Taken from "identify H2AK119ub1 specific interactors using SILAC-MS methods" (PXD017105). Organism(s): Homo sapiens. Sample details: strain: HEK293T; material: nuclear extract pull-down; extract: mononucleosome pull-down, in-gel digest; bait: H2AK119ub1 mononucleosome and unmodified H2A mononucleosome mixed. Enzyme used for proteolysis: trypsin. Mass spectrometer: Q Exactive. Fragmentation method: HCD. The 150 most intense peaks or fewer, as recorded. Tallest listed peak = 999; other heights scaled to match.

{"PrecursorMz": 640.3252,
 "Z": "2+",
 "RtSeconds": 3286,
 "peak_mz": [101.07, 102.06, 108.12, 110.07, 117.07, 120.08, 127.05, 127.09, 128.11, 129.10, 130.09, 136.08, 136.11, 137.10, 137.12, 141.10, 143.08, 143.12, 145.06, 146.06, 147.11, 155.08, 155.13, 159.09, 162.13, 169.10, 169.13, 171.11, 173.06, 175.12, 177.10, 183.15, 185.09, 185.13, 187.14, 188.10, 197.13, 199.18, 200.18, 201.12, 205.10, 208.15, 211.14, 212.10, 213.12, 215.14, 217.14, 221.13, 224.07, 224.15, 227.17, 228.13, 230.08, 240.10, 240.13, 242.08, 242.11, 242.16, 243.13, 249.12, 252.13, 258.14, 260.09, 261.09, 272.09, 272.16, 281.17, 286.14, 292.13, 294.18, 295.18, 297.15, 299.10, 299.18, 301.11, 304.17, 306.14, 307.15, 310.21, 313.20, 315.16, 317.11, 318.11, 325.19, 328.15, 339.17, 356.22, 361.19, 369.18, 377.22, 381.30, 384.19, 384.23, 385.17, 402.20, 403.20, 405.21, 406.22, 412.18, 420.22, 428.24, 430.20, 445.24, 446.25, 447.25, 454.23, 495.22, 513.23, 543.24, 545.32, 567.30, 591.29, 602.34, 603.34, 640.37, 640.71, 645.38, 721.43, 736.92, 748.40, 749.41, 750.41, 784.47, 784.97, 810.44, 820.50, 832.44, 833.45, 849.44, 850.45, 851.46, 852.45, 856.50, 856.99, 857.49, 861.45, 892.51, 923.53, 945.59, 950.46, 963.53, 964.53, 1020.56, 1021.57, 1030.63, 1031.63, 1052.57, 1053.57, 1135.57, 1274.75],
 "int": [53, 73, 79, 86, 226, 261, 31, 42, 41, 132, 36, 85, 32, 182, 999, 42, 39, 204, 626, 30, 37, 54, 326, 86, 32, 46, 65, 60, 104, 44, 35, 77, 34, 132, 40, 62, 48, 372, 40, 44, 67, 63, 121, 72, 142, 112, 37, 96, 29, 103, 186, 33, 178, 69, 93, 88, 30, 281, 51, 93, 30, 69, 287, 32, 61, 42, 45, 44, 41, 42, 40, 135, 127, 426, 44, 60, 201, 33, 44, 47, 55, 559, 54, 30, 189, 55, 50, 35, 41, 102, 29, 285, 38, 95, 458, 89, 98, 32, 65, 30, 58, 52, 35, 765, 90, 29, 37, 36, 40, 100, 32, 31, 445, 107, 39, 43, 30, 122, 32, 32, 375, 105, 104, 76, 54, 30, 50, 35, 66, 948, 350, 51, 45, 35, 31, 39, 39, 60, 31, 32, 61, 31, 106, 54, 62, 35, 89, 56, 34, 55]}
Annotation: y1-H2O 137.12 | y8 850.45 | y4 446.25 | b2 145.06 | b4 317.11 | y6 602.34 | y3 299.18 | y7 749.41 | y8 iso1 851.46 | y1 155.13 | b3 260.09 | y2 242.16 | imm. F 120.08 | a2 117.07 | GI-CO internal 143.12 | TFG internal 306.14 | GDG internal 230.08 | b4-H2O 299.10 | IT internal 215.14 | y6 iso1 603.34 | y10 1020.56 | y7 iso1 750.41 | GD internal 173.06 | y2-H2O 224.15 | y5 545.32 | TFGV internal 405.21 | TF-CO internal 221.13 | TF internal 249.12 | y4 iso1 447.25 | b3-H2O 242.08 | FG internal 205.10 | b5-H2O 412.18 | y9 963.53 | FGV internal 304.17 | GI internal 171.11 | y4-H2O 428.24 | y10 iso1 1021.57 | b4 iso1 318.11 | y8 iso2 852.45 | y8-H2O 832.44 | IT-H2O internal 197.13 | y3-H2O 281.17 | DGI internal 286.14 | GIT internal 272.16 | FGS internal 292.13 | IT-CO internal 187.14 | b6-H2O 513.23 | y8-H2O iso1 833.45 | FG-CO internal 177.10 | GVFG internal 361.19 | TFG internal iso1 307.15 | TFGV internal iso1 406.22 | b3 iso1 261.09 | y9 iso1 964.53 | b2-H2O 127.05 | b2 iso1 146.06
Leading candidate: SGDGITFGVFGSK[Label:13C(6)15N(2)] (almost certain, 99%)
Modified residues: a heavy SILAC label on K13
Molecular formula: C51[13C]6H86N12[15N]2O19
Share of listed intensity explained: 60%
Bonds covered: 11 of 12
Species: Homo sapiens
Neutral mass: 1278.636 Da
Stretches of unproven order: S1-G2